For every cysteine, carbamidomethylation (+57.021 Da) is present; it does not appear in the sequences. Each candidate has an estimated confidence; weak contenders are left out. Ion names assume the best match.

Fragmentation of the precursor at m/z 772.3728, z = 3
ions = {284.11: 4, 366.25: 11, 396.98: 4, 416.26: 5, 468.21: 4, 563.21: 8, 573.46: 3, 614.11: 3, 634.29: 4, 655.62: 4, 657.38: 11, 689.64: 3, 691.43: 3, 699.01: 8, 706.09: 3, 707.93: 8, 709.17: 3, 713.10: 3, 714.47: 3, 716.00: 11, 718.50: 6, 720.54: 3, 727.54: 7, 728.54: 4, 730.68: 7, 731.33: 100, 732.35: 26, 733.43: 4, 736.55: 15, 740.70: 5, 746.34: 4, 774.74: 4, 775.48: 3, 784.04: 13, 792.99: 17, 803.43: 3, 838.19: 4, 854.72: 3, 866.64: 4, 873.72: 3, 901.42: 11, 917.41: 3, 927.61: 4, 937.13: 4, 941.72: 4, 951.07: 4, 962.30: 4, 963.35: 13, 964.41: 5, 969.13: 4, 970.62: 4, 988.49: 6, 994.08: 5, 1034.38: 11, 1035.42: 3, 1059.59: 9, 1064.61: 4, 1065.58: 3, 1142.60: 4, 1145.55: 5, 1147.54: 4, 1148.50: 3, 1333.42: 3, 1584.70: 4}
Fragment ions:
416.26 y4
563.21 y5 +F
634.29 y6 +A
731.33 y7 +P
366.25 y7^2
901.42 y9 +GL
988.49 y10 +S
927.61 y18^2
1142.60 b11
707.93 b14^2 +GQS
736.55 b15^2 +G
1584.70 b16 +L
792.99 b16^2
994.08 b20^2
784.04 b16-H2O^2
732.35 y7+i
Proposed peptide: TAN(+0.98)SSPVHFAEGQSGLPAFSPGR (leaning, 65%); or TANSSPVHFAEGQ(+0.98)SGLPAFSPGR (doubtful, 15%); or anything else (doubtful, 20%)
Positional isomers that this scan does not fully resolve.

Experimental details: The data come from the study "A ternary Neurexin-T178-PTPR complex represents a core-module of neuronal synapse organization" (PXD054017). The study's record names Mus musculus and Rattus norvegicus. Sample details: material: brain membrane fraction; treatment: affinity purification with anti-NRX1A; method: Orbitrap Elite, CID top10. The enzyme used for digestion was trypsin. The experiment used CID for fragmentation. The fragment scans are low resolution (about ±0.5 m/z).